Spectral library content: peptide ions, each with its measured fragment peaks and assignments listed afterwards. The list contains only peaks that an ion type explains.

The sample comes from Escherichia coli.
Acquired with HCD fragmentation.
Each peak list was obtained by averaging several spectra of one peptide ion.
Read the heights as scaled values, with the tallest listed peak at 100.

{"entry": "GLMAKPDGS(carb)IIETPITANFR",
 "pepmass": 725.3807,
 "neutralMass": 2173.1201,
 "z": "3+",
 "peaks": {"120.081": [27, "imm. F"], "143.118": [80, "a2"], "171.113": [21, "b2"], "175.119": [22, "y1"], "383.229": [11, "PITA internal"], "409.729": [14, "y7++"], "436.229": [15, "y3"], "507.269": [10, "y4"], "608.314": [41, "y5"], "721.399": [17, "y6"], "818.450": [100, "y7"], "882.414": [11, "b9-H2O"], "900.421": [12, "b9"], "919.497": [31, "y8"], "1013.505": [19, "b10"], "1030.530": [11, "y9-H2O"], "1048.541": [31, "y9"], "1161.617": [9, "y10"]}}
Chance of being right: 99%

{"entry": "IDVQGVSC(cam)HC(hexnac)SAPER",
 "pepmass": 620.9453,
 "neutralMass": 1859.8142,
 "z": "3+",
 "peaks": {"101.071": [18, "imm. Q"], "110.071": [11, "imm. H"], "175.119": [33, "y1"], "201.123": [43, "a2"], "229.118": [100, "b2"], "328.186": [22, "b3"], "343.160": [8, "DVQ internal"], "400.182": [12, "DVQG internal"], "401.215": [30, "y3"], "472.253": [14, "y4"], "559.283": [14, "y5"], "978.445": [14, "b9-H2O"]}}
Chance of being right: 99%

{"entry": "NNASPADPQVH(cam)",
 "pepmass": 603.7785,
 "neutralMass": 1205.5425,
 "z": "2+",
 "peaks": {"84.045": [27, "imm. Q-NH3"], "87.056": [13, "a1"], "101.071": [22, "imm. Q"], "110.072": [34, "imm. H"], "212.067": [41, "b2-NH3"], "213.099": [46, "y1"], "229.093": [100, "b2"], "283.105": [32, "b3-NH3"], "300.130": [73, "b3"], "312.168": [15, "y2"], "325.186": [13, "PQV internal"], "341.147": [21, "DPQ internal"], "370.137": [12, "b4-NH3"], "387.162": [19, "b4"], "410.702": [29, "y7++"], "509.235": [9, "PADPQ internal"], "537.277": [96, "y4"], "608.305": [31, "PADPQV internal"], "652.313": [11, "y5"], "723.345": [10, "y6"], "820.396": [93, "y7"], "907.423": [31, "y8"], "978.457": [10, "y9"]}}
Chance of being right: 99%

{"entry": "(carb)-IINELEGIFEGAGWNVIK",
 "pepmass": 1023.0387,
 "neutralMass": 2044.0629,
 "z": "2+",
 "peaks": {"147.114": [28, "y1"], "157.098": [28, "b1"], "186.125": [25, "NV-CO internal"], "214.120": [18, "NV internal"], "215.141": [10, "EL-CO internal"], "226.084": [10, "NE-H2O internal"], "228.136": [27, "IN internal"], "243.135": [14, "EL internal"], "244.094": [51, "NE internal"], "260.199": [27, "y2"], "270.183": [26, "b2"], "300.158": [8, "LEG internal"], "357.179": [92, "INE internal"], "359.268": [10, "y3"], "384.227": [29, "b3"], "457.220": [8, "GWNV internal"], "470.265": [20, "INEL internal"], "473.311": [32, "y4"], "486.220": [16, "NELE internal"], "496.245": [9, "b4-NH3"], "513.271": [100, "b4"], "626.356": [32, "b5"], "659.394": [11, "y5"], "716.415": [35, "y6"], "755.399": [15, "b6"], "787.453": [13, "y7"], "812.420": [21, "b7"], "844.476": [54, "y8"], "925.502": [8, "b8"], "973.516": [35, "y9"], "1072.584": [14, "b9"], "1073.589": [17, "b9 isotope"], "1120.585": [99, "y10"], "1233.666": [15, "y11"], "1290.693": [68, "y12"], "1401.724": [8, "y13-H2O"], "1419.735": [40, "y13"], "1532.822": [19, "y14"]}}
Chance of being right: 99%